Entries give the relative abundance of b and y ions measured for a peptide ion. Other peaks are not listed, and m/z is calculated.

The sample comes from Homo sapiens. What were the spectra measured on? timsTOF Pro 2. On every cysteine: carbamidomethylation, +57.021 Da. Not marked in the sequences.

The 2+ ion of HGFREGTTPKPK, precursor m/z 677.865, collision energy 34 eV
mz = 469.313, rel = 100, ion = y4
mz = 498.257, rel = 92, ion = b4
mz = 627.300, rel = 21, ion = b5
mz = 857.473, rel = 40, ion = y8
mz = 886.417, rel = 40, ion = b8
mz = 1111.564, rel = 50, ion = b10

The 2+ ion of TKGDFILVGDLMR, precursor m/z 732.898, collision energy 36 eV
mz = 230.150, rel = 9, ion = b2
mz = 287.171, rel = 19, ion = b3
mz = 306.159, rel = 8, ion = y2
mz = 402.198, rel = 32, ion = b4
mz = 419.243, rel = 46, ion = y3
mz = 534.270, rel = 38, ion = y4
mz = 549.267, rel = 38, ion = b5
mz = 591.292, rel = 100, ion = y5
mz = 662.351, rel = 35, ion = b6
mz = 690.360, rel = 39, ion = y6
mz = 775.435, rel = 22, ion = b7
mz = 803.444, rel = 66, ion = y7
mz = 874.503, rel = 9, ion = b8
mz = 916.528, rel = 30, ion = y8
mz = 931.525, rel = 35, ion = b9
mz = 1046.552, rel = 25, ion = b10
mz = 1063.597, rel = 42, ion = y9
mz = 1178.624, rel = 33, ion = y10
mz = 1235.645, rel = 41, ion = y11

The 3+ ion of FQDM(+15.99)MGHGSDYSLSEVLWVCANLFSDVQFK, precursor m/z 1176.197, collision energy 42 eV
mz = 294.181, rel = 40, ion = y2
mz = 422.240, rel = 81, ion = y3
mz = 636.335, rel = 38, ion = y5
mz = 723.367, rel = 66, ion = y6
mz = 870.436, rel = 100, ion = y7
mz = 900.864, rel = 16, ion = b16^2
mz = 1050.446, rel = 37, ion = b18^2
mz = 1097.563, rel = 43, ion = y9
mz = 1099.980, rel = 59, ion = b19^2
mz = 1168.600, rel = 37, ion = y10
mz = 1179.995, rel = 18, ion = b20^2
mz = 1215.514, rel = 15, ion = b21^2
mz = 1328.630, rel = 40, ion = y11
mz = 1329.077, rel = 82, ion = b23^2
mz = 1427.699, rel = 15, ion = y12
mz = 1553.175, rel = 21, ion = b27^2

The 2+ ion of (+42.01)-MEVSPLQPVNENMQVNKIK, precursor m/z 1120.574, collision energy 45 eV
mz = 402.169, rel = 98, ion = b3
mz = 489.201, rel = 57, ion = b4
mz = 586.254, rel = 60, ion = b5
mz = 699.338, rel = 51, ion = b6
mz = 827.397, rel = 28, ion = b7
mz = 1316.699, rel = 21, ion = y11
mz = 1413.752, rel = 100, ion = y12

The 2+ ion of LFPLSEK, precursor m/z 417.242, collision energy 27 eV
mz = 261.160, rel = 68, ion = b2
mz = 358.213, rel = 32, ion = b3
mz = 363.187, rel = 47, ion = y3
mz = 471.297, rel = 100, ion = b4
mz = 476.271, rel = 53, ion = y4
mz = 558.329, rel = 27, ion = b5
mz = 573.324, rel = 63, ion = y5

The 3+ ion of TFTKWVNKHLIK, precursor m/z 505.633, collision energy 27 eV
mz = 249.123, rel = 97, ion = b2
mz = 260.197, rel = 72, ion = y2
mz = 373.281, rel = 67, ion = y3
mz = 439.232, rel = 85, ion = b7^2
mz = 503.279, rel = 37, ion = b8^2
mz = 510.340, rel = 42, ion = y4
mz = 519.316, rel = 78, ion = y8^2
mz = 571.809, rel = 63, ion = b9^2
mz = 583.364, rel = 43, ion = y9^2
mz = 628.351, rel = 100, ion = b10^2
mz = 633.888, rel = 42, ion = y10^2
mz = 638.435, rel = 42, ion = y5
mz = 664.345, rel = 35, ion = b5
mz = 752.478, rel = 17, ion = y6
mz = 851.546, rel = 62, ion = y7
mz = 1005.552, rel = 18, ion = b8
mz = 1037.625, rel = 72, ion = y8
mz = 1142.611, rel = 17, ion = b9
mz = 1165.720, rel = 22, ion = y9

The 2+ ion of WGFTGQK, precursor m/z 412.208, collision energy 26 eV
mz = 275.171, rel = 39, ion = y2
mz = 332.193, rel = 28, ion = y3
mz = 433.241, rel = 57, ion = y4
mz = 549.246, rel = 48, ion = b5
mz = 580.309, rel = 9, ion = y5
mz = 637.330, rel = 100, ion = y6

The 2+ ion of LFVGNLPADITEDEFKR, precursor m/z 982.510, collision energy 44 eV
mz = 261.160, rel = 10, ion = b2
mz = 360.228, rel = 42, ion = b3
mz = 450.282, rel = 20, ion = y3
mz = 531.293, rel = 50, ion = b5
mz = 579.325, rel = 48, ion = y4
mz = 644.377, rel = 77, ion = b6
mz = 694.352, rel = 17, ion = y5
mz = 741.429, rel = 19, ion = b7
mz = 812.466, rel = 18, ion = b8
mz = 823.394, rel = 9, ion = y6
mz = 924.442, rel = 8, ion = y7
mz = 927.493, rel = 38, ion = b9
mz = 1037.526, rel = 29, ion = y8
mz = 1152.553, rel = 8, ion = y9
mz = 1223.590, rel = 37, ion = y10
mz = 1270.668, rel = 18, ion = b12
mz = 1320.643, rel = 100, ion = y11
mz = 1385.695, rel = 9, ion = b13
mz = 1433.727, rel = 18, ion = y12
mz = 1604.792, rel = 17, ion = y14
mz = 1661.806, rel = 39, ion = b15

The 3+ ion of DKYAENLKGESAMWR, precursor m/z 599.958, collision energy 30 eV
mz = 361.198, rel = 53, ion = y2
mz = 407.193, rel = 21, ion = b3
mz = 596.301, rel = 100, ion = y10^2
mz = 650.308, rel = 68, ion = y5
mz = 696.340, rel = 23, ion = y12^2
mz = 777.872, rel = 64, ion = y13^2
mz = 779.350, rel = 26, ion = y6
mz = 836.372, rel = 21, ion = y7
mz = 964.467, rel = 57, ion = y8

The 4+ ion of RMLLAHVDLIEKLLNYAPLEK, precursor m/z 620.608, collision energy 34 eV
mz = 361.710, rel = 100, ion = b6^2
mz = 411.244, rel = 35, ion = b7^2
mz = 468.758, rel = 85, ion = b8^2
mz = 486.292, rel = 46, ion = y4
mz = 514.317, rel = 34, ion = b4
mz = 525.300, rel = 76, ion = b9^2
mz = 557.329, rel = 41, ion = y5
mz = 581.842, rel = 38, ion = b10^2
mz = 585.354, rel = 78, ion = b5
mz = 646.363, rel = 27, ion = b11^2
mz = 710.411, rel = 33, ion = b12^2
mz = 715.916, rel = 12, ion = y12^2
mz = 720.393, rel = 22, ion = y6
mz = 722.413, rel = 32, ion = b6
mz = 766.953, rel = 58, ion = b13^2
mz = 829.972, rel = 41, ion = y14^2
mz = 834.436, rel = 45, ion = y7
mz = 880.516, rel = 23, ion = b15^2
mz = 936.508, rel = 38, ion = b8
mz = 947.520, rel = 26, ion = y8
mz = 1049.592, rel = 34, ion = b9
mz = 1060.604, rel = 20, ion = y9
mz = 1291.719, rel = 26, ion = b11